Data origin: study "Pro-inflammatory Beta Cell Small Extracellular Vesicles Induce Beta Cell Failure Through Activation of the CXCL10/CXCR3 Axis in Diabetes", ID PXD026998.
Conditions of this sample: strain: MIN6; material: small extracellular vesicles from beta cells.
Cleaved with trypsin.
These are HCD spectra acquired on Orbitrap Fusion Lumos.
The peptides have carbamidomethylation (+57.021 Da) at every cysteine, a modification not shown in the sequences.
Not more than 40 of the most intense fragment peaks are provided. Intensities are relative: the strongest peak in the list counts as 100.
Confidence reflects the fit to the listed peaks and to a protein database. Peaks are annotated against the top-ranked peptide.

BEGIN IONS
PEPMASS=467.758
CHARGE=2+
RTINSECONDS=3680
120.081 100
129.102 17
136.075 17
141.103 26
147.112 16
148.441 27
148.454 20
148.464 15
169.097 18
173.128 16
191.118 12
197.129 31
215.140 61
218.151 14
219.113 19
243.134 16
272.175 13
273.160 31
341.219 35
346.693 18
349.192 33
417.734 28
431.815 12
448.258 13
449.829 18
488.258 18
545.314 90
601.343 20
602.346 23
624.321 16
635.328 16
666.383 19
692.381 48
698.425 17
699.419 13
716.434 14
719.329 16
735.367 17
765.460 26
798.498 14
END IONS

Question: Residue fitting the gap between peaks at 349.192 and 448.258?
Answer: The two peaks differ by 99.066; this matches valine (V), residue mass 99.068.

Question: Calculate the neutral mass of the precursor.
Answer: Evaluating 2 × (m/z − 1.00728) gives 933.501 Da.

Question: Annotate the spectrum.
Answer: 147.112 y1, 218.151 y2, 349.192 y3, 448.258 y4, 545.314 y5, 273.160 y5^2, 692.381 y6, 346.693 y6^2, 243.134 b2, 129.102 y1-18, 215.140 a2, 197.129 internal-PV, 120.081 immonium F

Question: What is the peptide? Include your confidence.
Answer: EIFPVMAK (0.99)

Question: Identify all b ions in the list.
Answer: b2.

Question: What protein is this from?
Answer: Mannose-1-phosphate guanylyltransferase catalytic subunit beta (Gmppb, Q8BTZ7), residues 196 to 203.

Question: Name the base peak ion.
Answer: m/z 120.081 is due to immonium F, that is, the immonium ion of phenylalanine.